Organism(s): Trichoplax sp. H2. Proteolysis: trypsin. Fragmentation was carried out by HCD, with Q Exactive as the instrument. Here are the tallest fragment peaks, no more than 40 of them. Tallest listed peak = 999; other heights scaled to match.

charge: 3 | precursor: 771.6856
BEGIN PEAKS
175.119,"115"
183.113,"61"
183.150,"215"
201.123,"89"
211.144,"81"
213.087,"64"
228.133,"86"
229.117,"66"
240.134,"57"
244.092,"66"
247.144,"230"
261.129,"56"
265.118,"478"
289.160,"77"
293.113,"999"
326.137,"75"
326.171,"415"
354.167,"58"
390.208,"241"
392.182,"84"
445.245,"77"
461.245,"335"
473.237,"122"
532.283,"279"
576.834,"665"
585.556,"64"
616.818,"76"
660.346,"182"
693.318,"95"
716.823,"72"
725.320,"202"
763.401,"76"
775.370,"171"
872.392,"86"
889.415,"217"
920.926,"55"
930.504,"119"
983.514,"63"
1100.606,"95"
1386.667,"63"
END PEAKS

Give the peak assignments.
175.12 is y1 +R, 289.16 is y2 +N, 390.21 is y3 +T, 461.25 is y4 +A, 532.28 is y5 +A, 660.35 is y6 +Q, 775.37 is y7 +D, 889.42 is y8 +N, 725.32 is y13^2, 293.11 is b2 +YE, 392.18 is b3 +V, 872.39 is y8-NH3, 693.32 is y13-CH4SO^2, 265.12 is a2, 183.15 is int(PI-CO), 201.12 is int(EV-CO), 211.14 is int(PI), 229.12 is int(EV), 244.09 is int(DQ), 326.17 is int(EVP), 473.24 is int(PIDF)

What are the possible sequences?
- YEVPIDFPTM(ox)NTNDQAATNR [secure]

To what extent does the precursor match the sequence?
Calculation gives m/z 771.6866, hence an error of -1.3 ppm.